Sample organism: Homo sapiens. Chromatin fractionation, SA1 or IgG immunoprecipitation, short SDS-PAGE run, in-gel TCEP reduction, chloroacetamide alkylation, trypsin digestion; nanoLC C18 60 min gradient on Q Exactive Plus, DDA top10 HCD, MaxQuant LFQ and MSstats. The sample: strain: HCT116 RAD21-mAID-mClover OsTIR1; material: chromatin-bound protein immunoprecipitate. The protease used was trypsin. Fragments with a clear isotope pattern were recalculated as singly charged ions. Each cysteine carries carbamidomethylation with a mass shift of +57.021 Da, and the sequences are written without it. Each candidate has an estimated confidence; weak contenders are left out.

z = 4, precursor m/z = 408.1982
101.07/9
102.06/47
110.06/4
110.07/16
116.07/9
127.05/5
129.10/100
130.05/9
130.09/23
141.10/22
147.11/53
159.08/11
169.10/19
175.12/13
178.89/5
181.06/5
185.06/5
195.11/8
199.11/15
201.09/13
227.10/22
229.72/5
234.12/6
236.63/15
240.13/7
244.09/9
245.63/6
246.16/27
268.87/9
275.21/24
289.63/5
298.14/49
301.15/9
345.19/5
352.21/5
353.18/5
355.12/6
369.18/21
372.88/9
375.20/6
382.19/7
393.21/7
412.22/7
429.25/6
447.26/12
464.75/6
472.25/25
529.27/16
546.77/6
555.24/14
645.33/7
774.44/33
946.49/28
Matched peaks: 147.11 [y1 +K]; 275.21 [y2 +K]; 447.26 [y4 +GD]; 352.21 [y6++ +QK]; 774.44 [y7 +A]; 946.49 [y9 +GD]; 169.10 [b2 +AP]; 298.14 [b3 +E]; 369.18 [b4 +A]; 555.24 [b6 +AD]; 129.10 [y1-H2O]; 130.09 [y1-NH3]; 429.25 [y4-H2O]; 464.75 [y9-H2O++]; 529.27 [y10-H2O++]; 141.10 [a2]; 199.11 [PE-CO internal]; 201.09 [EA internal]; 227.10 [PE internal]; 244.09 [GDA internal]; 301.15 [KGD internal]; 101.07 [immonium Q]; 102.06 [immonium E]
Candidate sequences: {"APEAADEGDAQKGDKK": "confident"}
Modifications: none
Formula: C66H108N20O28
Theoretical neutral mass: 1628.7642 Da
Bond coverage: 10 of 15
Measured neutral mass: 1628.764 Da
Residues the ladder does not order: A1-P2, A5-D6, G8-D9, Q11-K12, G13-D14